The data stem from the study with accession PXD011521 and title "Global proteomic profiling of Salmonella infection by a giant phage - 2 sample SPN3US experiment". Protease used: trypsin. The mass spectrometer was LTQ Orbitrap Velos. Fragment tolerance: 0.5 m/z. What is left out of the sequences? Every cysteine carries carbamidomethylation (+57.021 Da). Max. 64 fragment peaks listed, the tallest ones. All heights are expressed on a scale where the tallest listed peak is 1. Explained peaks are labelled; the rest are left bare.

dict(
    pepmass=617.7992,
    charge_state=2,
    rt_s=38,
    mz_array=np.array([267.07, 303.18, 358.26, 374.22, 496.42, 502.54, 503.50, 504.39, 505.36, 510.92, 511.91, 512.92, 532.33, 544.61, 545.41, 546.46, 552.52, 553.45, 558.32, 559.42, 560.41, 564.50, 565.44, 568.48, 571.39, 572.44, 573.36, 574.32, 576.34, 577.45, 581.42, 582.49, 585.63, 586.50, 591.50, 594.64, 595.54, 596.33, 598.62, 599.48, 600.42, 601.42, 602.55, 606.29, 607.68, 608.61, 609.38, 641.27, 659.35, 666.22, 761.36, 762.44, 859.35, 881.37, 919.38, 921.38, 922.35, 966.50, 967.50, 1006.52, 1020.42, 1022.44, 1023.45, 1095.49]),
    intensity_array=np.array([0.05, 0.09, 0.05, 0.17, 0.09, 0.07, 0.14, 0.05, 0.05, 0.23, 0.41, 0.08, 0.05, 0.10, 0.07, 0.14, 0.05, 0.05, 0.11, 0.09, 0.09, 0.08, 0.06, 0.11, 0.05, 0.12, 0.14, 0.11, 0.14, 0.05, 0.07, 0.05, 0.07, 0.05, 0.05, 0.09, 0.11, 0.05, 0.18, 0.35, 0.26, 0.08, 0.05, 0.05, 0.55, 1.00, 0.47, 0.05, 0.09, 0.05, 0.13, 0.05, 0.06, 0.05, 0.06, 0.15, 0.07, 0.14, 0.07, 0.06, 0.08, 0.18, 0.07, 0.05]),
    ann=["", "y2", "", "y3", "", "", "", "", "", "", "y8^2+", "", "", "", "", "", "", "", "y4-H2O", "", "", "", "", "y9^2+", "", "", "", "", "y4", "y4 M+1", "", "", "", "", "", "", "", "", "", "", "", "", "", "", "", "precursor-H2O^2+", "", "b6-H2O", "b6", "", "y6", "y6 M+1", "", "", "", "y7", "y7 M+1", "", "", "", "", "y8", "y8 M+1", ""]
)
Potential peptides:
#1 VLTCGQW[Oxidation]AQR (prob. 90%)
Molecular formula: C52H83N17O16S | Theoretical neutral mass: 1233.5924 Da | Precursor error: -7.0 ppm | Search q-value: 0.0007 | Observed mass: 1233.584 Da